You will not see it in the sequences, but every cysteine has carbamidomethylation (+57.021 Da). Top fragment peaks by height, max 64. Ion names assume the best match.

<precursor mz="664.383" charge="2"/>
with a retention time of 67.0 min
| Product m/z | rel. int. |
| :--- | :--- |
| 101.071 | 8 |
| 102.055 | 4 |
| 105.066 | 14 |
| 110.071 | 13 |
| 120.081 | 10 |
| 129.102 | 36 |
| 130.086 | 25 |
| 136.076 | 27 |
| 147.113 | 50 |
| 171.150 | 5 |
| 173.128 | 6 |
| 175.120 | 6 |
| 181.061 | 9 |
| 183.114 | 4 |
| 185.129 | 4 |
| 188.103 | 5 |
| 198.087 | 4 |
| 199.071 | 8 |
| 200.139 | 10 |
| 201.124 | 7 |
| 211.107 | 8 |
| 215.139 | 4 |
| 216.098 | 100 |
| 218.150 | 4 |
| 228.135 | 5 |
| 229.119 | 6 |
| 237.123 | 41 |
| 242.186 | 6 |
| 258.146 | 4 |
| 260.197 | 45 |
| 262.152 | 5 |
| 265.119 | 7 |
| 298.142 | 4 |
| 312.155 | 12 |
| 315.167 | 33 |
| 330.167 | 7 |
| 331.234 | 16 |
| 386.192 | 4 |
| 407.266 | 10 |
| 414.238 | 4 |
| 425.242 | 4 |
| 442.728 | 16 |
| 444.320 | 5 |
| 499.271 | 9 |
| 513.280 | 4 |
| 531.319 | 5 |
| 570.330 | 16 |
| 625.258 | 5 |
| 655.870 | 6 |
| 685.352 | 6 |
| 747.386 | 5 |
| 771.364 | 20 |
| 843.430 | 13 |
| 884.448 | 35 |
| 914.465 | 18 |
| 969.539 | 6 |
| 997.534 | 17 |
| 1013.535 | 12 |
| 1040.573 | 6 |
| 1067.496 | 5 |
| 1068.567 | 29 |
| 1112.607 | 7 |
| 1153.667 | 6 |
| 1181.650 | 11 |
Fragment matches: 101.071 imm. Q, 102.055 imm. E, 129.102 y1-18, 130.086 y1-17, 147.113 y1, 242.186 y2-18, 260.197 y2, 331.234 y3, 442.728 b7^2, 444.320 y4, 499.271 b8^2, 513.280 b4, 655.870 precursor-17^2, 771.364 b6, 884.448 b7, 969.539 a8, 997.534 b8, 1040.573 a9, 1068.567 b9, 1181.650 b10
Proposed peptide: RQVEEEILALK
Confidence in the match: 0.99
Chemical formula: C58H102N16O19
Theoretical neutral mass: 1326.7507 Da
Share of listed intensity explained: 42%
Backbone bonds with an ion: 6 of 10
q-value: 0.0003
From protein: Plectin (PLEC, Q15149)
Position in protein: 2058-2068
Stretches of unproven order: R1-E4

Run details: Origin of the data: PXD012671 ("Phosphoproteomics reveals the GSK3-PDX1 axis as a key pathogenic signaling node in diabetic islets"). The study covers Homo sapiens and Mus musculus. The sample: material: pancreatic islets. The digest was prepared with trypsin. Instrument: Q Exactive, HCD.